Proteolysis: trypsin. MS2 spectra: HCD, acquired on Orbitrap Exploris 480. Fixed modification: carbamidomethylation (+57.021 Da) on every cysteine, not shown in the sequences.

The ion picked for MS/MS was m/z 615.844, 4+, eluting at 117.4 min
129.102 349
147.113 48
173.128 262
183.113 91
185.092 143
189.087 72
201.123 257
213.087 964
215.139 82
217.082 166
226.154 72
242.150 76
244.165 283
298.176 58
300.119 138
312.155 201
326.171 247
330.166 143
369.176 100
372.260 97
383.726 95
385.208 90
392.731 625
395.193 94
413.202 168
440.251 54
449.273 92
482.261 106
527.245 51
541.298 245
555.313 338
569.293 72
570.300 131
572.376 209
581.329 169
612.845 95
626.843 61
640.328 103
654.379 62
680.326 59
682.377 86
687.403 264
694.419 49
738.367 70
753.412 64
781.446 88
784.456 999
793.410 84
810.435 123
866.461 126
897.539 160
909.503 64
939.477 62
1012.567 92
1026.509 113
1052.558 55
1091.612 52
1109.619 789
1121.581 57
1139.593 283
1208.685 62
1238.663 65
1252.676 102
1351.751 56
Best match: ISEIQSILT[Dehydrated]GDIVPDLPDSLKPK [less likely] / ISEIQSILTGD[Dehydrated]IVPDLPDSLKPK [less likely] / ISEIQS[Dehydrated]ILTGDIVPDLPDSLKPK [less likely]
Ion assignments, assuming the first:
784.456,y7+
213.087,int PD
1109.619,y10+
392.731,y7++
129.102,y1-H2O+
555.313,y10++
1139.593,b11+
244.165,y2+
687.403,y6+
173.128,a2+
201.123,b2+
326.171,int PDL
541.298,int PDSLK
572.376,y5+
312.155,b3-H2O+
413.202,int LPDS
217.082,int SE
897.539,y8+
330.166,b3+
185.092,int PD-CO
300.119,int PDS
640.328,b6-H2O+
1252.676,b12+
369.176,int LT[Dehydrated]GD
372.260,y3+
383.726,y7-H2O++
1012.567,y9+
449.273,y8++
183.113,b2-H2O+
385.208,int GDIV
242.150,int IQ
226.154,y2-H2O+
189.087,int SE-CO
753.412,b7-H2O+
1208.685,y11+
1121.581,b11-H2O+
1351.751,b13+
1091.612,y10-H2O+
147.113,y1+